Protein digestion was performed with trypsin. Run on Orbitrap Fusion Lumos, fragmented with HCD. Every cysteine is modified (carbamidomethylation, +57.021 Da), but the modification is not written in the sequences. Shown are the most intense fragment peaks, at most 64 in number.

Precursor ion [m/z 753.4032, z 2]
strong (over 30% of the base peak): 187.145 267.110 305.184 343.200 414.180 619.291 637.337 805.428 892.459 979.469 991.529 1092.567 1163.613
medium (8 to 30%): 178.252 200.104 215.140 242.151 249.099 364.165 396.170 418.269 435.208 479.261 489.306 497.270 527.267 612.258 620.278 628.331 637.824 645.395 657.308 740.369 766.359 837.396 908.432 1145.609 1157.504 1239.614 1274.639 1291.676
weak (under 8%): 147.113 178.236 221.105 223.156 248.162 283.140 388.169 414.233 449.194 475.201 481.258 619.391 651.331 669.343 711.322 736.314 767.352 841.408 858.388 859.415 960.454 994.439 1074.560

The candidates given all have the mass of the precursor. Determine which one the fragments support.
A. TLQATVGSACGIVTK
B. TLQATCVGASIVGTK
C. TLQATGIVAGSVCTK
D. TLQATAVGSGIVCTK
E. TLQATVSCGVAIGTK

TLQATVSCGVAIGTK (E). How many b and y ions match? 10 for A, 10 for B, 9 for C, 9 for D and 14 for E.

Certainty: 99%
Peak assignments:
ion	m/z
y(9)+	892.46
y(12)+	1163.61
a(2)+	187.15
y(10)+	991.53
b(3)+	343.20
y(13)-H2O++	637.34
y(3)+	305.18
y(8)+	805.43
y(5)+	489.31
y(7)+	645.40
b(2)+	215.14
y(4)+	418.27
y(13)+	1291.68
y(13)-NH3+	1274.64
y(12)-H2O+	1145.61
int. QA	200.10
y(13)-NH3++	637.82
int. LQ	242.15
b(5)-H2O+	497.27
b(4)+	414.23
y(11)-H2O+	1074.56
y(1)+	147.11
int. CGVA	388.17
y(2)+	248.16